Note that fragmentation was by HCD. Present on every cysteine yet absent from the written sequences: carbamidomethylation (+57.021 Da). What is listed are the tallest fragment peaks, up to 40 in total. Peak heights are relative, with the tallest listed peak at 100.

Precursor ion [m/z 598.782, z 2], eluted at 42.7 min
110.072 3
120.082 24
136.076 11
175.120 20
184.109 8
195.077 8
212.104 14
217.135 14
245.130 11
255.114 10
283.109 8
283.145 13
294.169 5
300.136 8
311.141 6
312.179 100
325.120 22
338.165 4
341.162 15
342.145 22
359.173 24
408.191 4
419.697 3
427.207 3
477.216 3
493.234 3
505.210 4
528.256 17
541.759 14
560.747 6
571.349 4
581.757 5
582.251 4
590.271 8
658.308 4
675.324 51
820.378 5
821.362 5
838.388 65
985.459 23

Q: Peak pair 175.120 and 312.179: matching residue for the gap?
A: The difference is 137.059, which corresponds to histidine (H), residue mass 137.059.

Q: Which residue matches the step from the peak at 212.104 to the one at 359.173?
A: Gap: 147.069 | Match: phenylalanine (F) | Residue mass: 147.068

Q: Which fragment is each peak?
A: 175.12 is y1 +R, 312.18 is y2 +H, 427.21 is y3 +D, 528.26 is y4 +T, 675.32 is y5 +F, 338.17 is y5^2, 838.39 is y6 +Y, 419.70 is y6^2, 985.46 is y7 +F, 493.23 is y7^2, 541.76 is y8^2 +P, 212.10 is b2 +NP, 359.17 is b3 +F, 294.17 is y2-H2O, 820.38 is y6-H2O, 821.36 is y6-NH3, 195.08 is b2-NH3, 341.16 is b3-H2O, 342.15 is b3-NH3, 505.21 is b4-NH3, 184.11 is a2, 590.27 is prec-NH3^2, 217.14 is int(PF-CO), 245.13 is int(PF), 283.15 is int(FY-CO), 311.14 is int(FY), 408.19 is int(PFY), 110.07 is imm(H), 120.08 is imm(F), 136.08 is imm(Y)

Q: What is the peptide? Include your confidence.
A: NPFYFTDHR
Chance of being right: 0.99

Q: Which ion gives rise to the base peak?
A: The signal at m/z 312.179 is annotated y2: the last 2 residues (HR), charge 1+.

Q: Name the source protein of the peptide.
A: Neural cell adhesion molecule L1-like protein (CHL1, O00533), residues 74 to 82.

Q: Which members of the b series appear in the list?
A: b2 and b3.